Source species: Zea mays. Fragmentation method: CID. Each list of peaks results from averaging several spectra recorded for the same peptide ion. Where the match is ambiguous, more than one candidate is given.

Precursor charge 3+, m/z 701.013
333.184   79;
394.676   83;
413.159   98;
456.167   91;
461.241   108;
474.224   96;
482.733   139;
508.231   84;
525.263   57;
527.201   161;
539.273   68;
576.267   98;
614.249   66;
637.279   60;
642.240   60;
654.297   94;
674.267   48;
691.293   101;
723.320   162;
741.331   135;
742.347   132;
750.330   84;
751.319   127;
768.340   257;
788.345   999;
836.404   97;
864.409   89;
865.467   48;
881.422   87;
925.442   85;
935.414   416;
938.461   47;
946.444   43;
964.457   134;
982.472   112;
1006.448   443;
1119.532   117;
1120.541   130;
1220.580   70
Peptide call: QLPDAENITIAFPDDGAWK (secure, 99%)
Modified residues: none | Cleavages seen: 12 of 18 | Order taken from the database: Q1-A5, G16-A17, W18-K19
Labelled peaks:
333.184	y2
461.241	y4
576.267	y5
691.293	y6
788.345	y7
394.676	y7 2+
935.414	y8
1006.448	y9
1119.532	y10
1220.580	y11
525.263	b5
654.297	b6
768.340	b7
881.422	b8
982.472	b9
674.267	y6-NH3
508.231	b5-NH3
637.279	b6-NH3
750.330	b7-H2O
751.319	b7-NH3
864.409	b8-NH3
964.457	b9-H2O
413.159	PDAE internal
456.167	PDDGA internal
527.201	PDAEN internal
642.240	PDDGAW internal
1120.541	y10 M+1